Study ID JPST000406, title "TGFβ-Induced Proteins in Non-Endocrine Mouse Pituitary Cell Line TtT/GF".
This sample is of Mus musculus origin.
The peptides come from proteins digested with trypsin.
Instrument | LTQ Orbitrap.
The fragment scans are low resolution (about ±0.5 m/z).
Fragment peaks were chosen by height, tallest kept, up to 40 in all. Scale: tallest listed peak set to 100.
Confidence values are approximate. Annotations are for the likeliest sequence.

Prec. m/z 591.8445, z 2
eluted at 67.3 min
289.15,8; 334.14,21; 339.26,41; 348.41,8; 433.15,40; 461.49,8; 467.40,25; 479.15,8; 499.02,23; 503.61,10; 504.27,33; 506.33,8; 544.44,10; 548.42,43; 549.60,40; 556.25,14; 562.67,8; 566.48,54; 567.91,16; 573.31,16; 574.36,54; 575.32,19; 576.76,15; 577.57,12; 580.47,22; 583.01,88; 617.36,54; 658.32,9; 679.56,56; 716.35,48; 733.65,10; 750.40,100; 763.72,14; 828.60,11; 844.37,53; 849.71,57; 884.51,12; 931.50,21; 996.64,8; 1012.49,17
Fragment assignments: 339.26 = y3 +SVK[+6.0201] | 467.40 = y4 +Q | 566.48 = y5 +V | 679.56 = y6 +I | 750.40 = y7 +A | 849.71 = y8 +V | 996.64 = y9 +F | 499.02 = y9^2 | 334.14 = b3 +DAF | 433.15 = b4 +V | 504.27 = b5 +A | 617.36 = b6 +I | 716.35 = b7 +V | 844.37 = b8 +Q | 931.50 = b9 +S | 1012.49 = b10-H2O | 583.01 = precursor-H2O^2
Ranked matches:
* DAFVAIVQSVK[+6.0201] (high)
Mods: a heavy SILAC label on K11; Elemental formula: C48[13C]6H89N13O16; Share of listed intensity explained: 66%; Bond coverage: 8 of 10; Neutral mass: 1181.674 Da; Residues the ladder does not order: D1-A2, V10-K11